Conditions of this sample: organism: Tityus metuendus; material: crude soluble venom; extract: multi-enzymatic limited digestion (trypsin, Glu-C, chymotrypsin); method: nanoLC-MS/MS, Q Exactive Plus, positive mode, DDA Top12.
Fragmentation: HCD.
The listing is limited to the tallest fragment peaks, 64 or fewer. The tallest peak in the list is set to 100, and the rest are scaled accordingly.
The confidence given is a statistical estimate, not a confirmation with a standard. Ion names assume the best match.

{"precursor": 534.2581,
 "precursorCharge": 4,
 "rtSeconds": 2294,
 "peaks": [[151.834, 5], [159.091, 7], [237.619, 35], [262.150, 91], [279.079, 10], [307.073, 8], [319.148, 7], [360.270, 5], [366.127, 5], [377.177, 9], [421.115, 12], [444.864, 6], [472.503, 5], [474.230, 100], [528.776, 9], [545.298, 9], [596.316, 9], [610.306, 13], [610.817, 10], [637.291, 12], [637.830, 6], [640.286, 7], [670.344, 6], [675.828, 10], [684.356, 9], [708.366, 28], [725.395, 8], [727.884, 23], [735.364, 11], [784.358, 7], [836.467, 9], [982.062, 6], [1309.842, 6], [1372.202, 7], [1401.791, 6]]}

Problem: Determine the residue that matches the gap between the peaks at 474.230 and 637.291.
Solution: The residue matching the gap of 163.061 is tyrosine (Y), residue mass 163.063.

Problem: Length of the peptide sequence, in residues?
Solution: It has 17 residues.

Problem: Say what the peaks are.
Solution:
  262.15 y2
  377.18 y3
  474.23 y4
  237.62 y4 2+
  637.29 y5
  319.15 y5 2+
  784.36 y6
  545.30 b5
  708.37 b6
  836.47 b7
  528.78 b9 2+
  610.31 b10 2+
  675.83 b11 2+

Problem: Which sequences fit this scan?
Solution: RSLSTYKYGYMFYPDSR
Probability correct: 99%

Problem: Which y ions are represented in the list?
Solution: y2, y3, y4, y5 and y6.

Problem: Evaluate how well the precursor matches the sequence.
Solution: Calculated m/z 534.2570 implies an error of +2.0 ppm.

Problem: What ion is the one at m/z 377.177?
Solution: The ion y3 gives the peak at m/z 377.177; it corresponds to the last 3 residues (DSR), charge 1+.

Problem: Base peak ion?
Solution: What appears at m/z 474.230 is y4, namely the last 4 residues (PDSR), charge 1+.